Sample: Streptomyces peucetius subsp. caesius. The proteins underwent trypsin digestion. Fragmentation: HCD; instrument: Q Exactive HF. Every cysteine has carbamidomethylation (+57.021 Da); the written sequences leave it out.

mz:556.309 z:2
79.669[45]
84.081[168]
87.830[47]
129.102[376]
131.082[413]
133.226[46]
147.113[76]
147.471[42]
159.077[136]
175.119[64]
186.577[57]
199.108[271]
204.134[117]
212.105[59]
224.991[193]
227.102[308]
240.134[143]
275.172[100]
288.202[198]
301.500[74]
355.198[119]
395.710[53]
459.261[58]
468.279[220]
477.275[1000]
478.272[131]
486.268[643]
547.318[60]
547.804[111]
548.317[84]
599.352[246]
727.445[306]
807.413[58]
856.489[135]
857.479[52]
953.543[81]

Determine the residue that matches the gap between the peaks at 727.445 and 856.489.
The gap equals 129.044 and corresponds to glutamate (E), which has a residue mass of 129.043.

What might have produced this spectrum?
{"SAPEKIPNAGK": 0.99}

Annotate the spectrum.
y1 at 147.11; y2 at 204.13; y3 at 275.17; y5 at 486.27; y6 at 599.35; y7 at 727.45; y8 at 856.49; y9 at 953.54; y9^2 at 477.28; b2 at 159.08; y1-18 at 129.10; a2 at 131.08; PE-28 internal at 199.11; PN internal at 212.11; PE internal at 227.10; PEK internal at 355.20; PEKI internal at 468.28; immonium K-17 at 84.08

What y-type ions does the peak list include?
y1, y2, y3, y5, y6, y7, y8 and y9.